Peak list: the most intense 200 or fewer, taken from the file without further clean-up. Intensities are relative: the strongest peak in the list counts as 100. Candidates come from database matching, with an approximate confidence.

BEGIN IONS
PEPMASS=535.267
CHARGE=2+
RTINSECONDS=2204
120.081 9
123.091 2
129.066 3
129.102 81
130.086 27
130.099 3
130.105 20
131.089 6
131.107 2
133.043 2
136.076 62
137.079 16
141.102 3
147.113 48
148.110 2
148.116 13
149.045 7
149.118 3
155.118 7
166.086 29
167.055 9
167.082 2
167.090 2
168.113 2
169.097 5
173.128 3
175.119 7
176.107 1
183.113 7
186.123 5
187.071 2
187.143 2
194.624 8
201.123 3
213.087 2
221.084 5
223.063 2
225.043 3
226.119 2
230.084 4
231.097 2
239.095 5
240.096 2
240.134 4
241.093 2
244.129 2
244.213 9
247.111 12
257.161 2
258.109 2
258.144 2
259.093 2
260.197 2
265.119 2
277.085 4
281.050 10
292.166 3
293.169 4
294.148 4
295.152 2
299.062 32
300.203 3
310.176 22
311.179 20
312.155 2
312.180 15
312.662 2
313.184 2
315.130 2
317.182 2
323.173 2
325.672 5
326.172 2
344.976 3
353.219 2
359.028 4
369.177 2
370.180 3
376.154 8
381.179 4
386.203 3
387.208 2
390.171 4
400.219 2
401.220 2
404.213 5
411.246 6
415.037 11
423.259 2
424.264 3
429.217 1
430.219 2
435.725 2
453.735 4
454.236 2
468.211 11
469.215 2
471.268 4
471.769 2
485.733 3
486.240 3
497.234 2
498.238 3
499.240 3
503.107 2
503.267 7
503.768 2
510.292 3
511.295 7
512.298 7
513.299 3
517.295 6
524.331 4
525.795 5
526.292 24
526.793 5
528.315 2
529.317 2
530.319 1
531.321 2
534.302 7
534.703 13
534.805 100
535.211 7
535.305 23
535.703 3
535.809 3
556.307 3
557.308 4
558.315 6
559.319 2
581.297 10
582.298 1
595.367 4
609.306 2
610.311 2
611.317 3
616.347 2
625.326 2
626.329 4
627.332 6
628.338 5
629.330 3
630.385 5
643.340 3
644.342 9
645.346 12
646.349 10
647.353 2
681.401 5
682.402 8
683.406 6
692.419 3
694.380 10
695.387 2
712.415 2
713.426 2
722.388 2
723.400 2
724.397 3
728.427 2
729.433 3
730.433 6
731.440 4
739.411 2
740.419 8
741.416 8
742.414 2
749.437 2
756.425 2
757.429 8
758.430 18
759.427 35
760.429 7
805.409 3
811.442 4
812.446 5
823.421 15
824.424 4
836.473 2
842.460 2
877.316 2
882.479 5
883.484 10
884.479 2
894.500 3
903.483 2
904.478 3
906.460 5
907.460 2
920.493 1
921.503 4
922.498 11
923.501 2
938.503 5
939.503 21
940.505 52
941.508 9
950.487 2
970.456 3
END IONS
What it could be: {"VM(ox)ELLSSM(ox)K": 0.99}
Modified residues: oxidation on M2 and oxidation on M8 | Calculated mass: 1068.5195 Da | Bond coverage: 8 of 8 | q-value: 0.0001 | From protein: Uncharacterized protein (EHI_035430, C4LXX4) | Protein positions: 1624-1632
Explained peaks: 129.10 = y1-H2O | 130.09 = y1-NH3 | 130.11 = y1-H2O iso1 | 131.09 = y1-NH3 iso1 | 131.11 = y1-H2O iso2 | 147.11 = y1 | 148.12 = y1 iso1 | 149.12 = y1 iso2 | 183.11 = b2-CH4SO | 247.11 = b2 | 294.15 = y2 | 295.15 = y2 iso1 | 312.16 = b3-CH4SO | 317.18 = y3-CH4SO | 376.15 = b3 | 381.18 = y3 | 404.21 = y4-CH4SO | 453.74 = y8-CH4SO 2+ | 454.24 = y8-CH4SO 2+ iso1 | 468.21 = y4 | 469.22 = y4 iso1 | 485.73 = y8 2+ | 486.24 = y8 2+ iso1 | 503.27 = p-CH4SO 2+ | 503.77 = p-CH4SO 2+ iso1 | 517.30 = y5-CH4SO | 581.30 = y5 | 582.30 = y5 iso1 | 630.39 = y6-CH4SO | 694.38 = y6 | 695.39 = y6 iso1 | 759.43 = y7-CH4SO | 760.43 = y7-CH4SO iso1 | 805.41 = y7-H2O | 823.42 = y7 | 824.42 = y7 iso1 | 906.46 = y8-CH4SO | 907.46 = y8-CH4SO iso1 | 970.46 = y8

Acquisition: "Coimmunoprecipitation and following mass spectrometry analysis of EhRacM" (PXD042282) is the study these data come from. The sample originates from Entamoeba histolytica HM-1:IMSS. DSP crosslinking, anti-HA agarose immunoprecipitation, HA-peptide elution; SP3 cleanup, reduction/alkylation, on-bead trypsin digestion; nanoLC C18 reverse-phase, Orbitrap Fusion Lumos DDA with HCD; Mascot/Scaffold search. Conditions of this sample: strain: HM-1:IMSS; material: trophozoites; genotype: empty vector (pEhEx-HA mock); treatment: DSP crosslinking; medium: BIS medium; extract: anti-HA co-immunoprecipitation eluate. Enzyme used for proteolysis: trypsin. Instrument | Orbitrap Fusion Lumos.